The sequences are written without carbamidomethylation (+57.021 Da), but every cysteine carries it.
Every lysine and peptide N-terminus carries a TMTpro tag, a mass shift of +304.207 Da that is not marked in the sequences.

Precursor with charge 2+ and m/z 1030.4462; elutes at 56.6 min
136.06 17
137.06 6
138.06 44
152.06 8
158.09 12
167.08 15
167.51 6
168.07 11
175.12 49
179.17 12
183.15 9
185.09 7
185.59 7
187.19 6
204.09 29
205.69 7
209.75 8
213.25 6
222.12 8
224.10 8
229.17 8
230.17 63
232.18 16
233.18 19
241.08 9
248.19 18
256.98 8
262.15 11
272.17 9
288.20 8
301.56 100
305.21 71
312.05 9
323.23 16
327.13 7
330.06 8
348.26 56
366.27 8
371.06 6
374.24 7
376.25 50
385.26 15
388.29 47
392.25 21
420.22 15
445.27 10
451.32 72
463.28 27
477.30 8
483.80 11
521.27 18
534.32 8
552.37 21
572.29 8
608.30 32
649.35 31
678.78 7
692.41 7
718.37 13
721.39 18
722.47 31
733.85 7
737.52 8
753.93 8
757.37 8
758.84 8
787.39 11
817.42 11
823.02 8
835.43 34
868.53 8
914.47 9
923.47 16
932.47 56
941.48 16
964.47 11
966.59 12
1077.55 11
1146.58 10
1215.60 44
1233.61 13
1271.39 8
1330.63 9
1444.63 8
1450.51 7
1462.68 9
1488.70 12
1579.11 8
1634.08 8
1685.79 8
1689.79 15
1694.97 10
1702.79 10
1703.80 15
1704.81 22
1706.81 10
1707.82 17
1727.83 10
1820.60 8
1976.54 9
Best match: ASADS[+79.9663]S[+79.9663]LENLSTASSR [99%]
Calculated mass: 2058.8833 Da
Backbone bonds with an ion: 13 of 15
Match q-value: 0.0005
Protein's organism: Mus musculus
Stretches of unproven order: A13-S14
Peak labels:
m/z 175.12: y(1)+
m/z 262.15: y(2)+
m/z 420.22: y(4)+
m/z 521.27: y(5)+
m/z 608.30: y(6)+
m/z 721.39: y(7)+
m/z 835.43: y(8)+
m/z 964.47: y(9)+
m/z 1077.55: y(10)+
m/z 376.25: b(1)+
m/z 463.28: b(2)+
m/z 534.32: b(3)+
m/z 649.35: b(4)+
m/z 158.09: y(1)-NH3+
m/z 817.42: y(8)-H2O+
m/z 1146.58: y(11)-H3PO4+
m/z 445.27: b(2)-H2O+
m/z 718.37: b(5)-H3PO4+
m/z 348.26: a(1)+
m/z 305.21: whole tag

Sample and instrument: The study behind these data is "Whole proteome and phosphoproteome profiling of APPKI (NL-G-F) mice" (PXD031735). The sample was prepared from Mus musculus. Sample details: material: brain. The protein sample was treated with trypsin for digestion. For these measurements the instrument was Q Exactive HF and fragmentation was done by HCD.